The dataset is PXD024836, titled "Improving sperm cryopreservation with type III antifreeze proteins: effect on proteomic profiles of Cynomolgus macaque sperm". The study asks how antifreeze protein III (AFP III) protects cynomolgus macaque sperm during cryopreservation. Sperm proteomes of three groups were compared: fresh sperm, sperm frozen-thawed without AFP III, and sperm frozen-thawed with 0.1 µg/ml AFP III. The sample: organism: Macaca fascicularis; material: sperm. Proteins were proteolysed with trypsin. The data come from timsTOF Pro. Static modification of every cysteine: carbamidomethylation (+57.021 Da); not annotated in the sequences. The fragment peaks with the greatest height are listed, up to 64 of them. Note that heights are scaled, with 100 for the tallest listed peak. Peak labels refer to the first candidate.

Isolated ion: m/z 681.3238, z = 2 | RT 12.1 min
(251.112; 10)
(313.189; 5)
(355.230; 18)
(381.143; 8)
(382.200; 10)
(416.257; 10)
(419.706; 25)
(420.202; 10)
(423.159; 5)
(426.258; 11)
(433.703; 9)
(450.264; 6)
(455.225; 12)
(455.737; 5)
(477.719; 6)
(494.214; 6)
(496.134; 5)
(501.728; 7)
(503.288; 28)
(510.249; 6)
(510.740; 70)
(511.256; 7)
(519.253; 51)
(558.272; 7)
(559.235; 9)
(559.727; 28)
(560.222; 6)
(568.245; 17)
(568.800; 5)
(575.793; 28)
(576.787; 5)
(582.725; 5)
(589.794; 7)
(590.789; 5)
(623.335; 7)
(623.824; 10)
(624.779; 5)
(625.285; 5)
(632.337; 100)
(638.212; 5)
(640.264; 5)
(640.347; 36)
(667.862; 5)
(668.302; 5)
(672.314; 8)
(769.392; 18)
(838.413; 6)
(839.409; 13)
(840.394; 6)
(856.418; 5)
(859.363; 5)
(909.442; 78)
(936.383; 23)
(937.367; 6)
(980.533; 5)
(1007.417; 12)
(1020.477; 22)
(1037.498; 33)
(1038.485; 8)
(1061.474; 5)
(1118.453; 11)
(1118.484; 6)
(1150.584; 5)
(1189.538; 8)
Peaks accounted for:
632.337  p-H3PO4++
909.442  y8-H3PO4
519.253  y9-H3PO4++
640.347  y5
1037.498  y9-H3PO4
575.793  y10-H3PO4++
503.288  y4
559.727  y9-NH3++
419.706  y7-H3PO4++
936.383  y7
355.230  b3
769.392  y6
568.245  y9++
1007.417  y8
455.225  y8-H3PO4++
1118.453  y9-NH3
416.257  y3
559.235  y9-H2O++
672.314  p-H2O++
838.413  y7-H3PO4
859.363  b7
1150.584  y10-H3PO4
625.285  y10++ 13C
624.779  y10++
Possible peptides:
#1 LIQAS[Phospho]EHSLQR (99%)
Modified residues: phosphorylation on S5
Molecular formula: C54H93N18O21P
Theoretical neutral mass: 1360.6500 Da
Error: -12.5 ppm
Bonds covered: 8 of 10
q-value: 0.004
Order not shown by the fragments: L9-R11